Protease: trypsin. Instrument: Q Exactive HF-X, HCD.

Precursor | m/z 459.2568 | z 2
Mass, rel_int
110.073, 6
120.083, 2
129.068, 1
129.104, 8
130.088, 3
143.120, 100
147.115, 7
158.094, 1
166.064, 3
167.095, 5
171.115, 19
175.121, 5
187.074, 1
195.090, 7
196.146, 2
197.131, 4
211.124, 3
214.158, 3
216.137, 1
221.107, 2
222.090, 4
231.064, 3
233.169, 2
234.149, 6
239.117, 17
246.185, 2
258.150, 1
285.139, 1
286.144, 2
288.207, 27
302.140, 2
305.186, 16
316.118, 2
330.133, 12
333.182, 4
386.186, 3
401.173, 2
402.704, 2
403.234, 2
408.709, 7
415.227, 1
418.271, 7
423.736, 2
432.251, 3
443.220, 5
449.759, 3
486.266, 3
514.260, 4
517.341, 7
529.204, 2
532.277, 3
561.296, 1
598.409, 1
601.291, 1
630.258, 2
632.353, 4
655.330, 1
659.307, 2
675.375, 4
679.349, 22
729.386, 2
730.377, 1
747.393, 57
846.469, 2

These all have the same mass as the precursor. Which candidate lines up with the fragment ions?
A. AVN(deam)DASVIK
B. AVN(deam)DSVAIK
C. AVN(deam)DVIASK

Answer: C
In terms of matched b and y ions, the counts are 9 for A, 9 for B and 11 for C.

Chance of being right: 99%
Fragment matches: 147.115 y1 | 234.149 y2 | 305.186 y3 | 418.271 y4 | 517.341 y5 | 747.393 y7 | 846.469 y8 | 423.736 y8++ | 171.115 b2 | 286.144 b3 | 401.173 b4 | 129.104 y1-H2O | 130.088 y1-NH3 | 216.137 y2-H2O | 729.386 y7-H2O | 730.377 y7-NH3 | 415.227 y8-NH3++ | 143.120 a2 | 258.150 a3 | 231.064 int. N(deam)D | 330.133 int. VN(deam)D | 443.220 int. N(deam)DVI